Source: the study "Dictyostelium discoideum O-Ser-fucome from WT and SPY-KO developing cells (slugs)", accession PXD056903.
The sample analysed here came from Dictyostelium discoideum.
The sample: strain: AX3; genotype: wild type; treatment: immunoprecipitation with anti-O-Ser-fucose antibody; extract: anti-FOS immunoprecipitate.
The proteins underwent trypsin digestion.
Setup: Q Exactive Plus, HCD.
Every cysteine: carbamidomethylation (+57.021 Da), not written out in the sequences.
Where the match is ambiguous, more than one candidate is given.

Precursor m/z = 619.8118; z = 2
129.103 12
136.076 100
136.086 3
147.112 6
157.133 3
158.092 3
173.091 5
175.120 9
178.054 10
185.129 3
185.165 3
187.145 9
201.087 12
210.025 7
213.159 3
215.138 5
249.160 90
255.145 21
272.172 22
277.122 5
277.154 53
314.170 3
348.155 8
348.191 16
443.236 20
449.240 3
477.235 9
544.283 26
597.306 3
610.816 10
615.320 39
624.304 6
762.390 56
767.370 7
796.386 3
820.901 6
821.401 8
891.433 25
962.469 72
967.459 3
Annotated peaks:
mz,ion
136.076,Imm-Y
157.133,int LA-CO
158.092,y1-NH3
173.091,int AT
175.120,y1
185.129,int LA
201.087,int AE
249.160,a2
255.145,y2-NH3
272.172,y2
277.154,b2
314.170,int LAE
348.155,int AEF
348.191,b3
443.236,y4
449.240,a4
477.235,b4
544.283,y5
597.306,y6-H2O
615.320,y6
624.304,b5
762.390,y7
796.386,b7
891.433,y8
962.469,y9
967.459,b9
Ranked matches:
- YLAEFATGNPR | high, 99%
PTMs: none
Calculated mass: 1237.6091 Da
Cleavages seen: 8 of 10
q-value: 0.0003
Protein match: 14-3-3-like protein (fttB, P54632)
Position in protein: 130-140
Observed mass: 1237.609 Da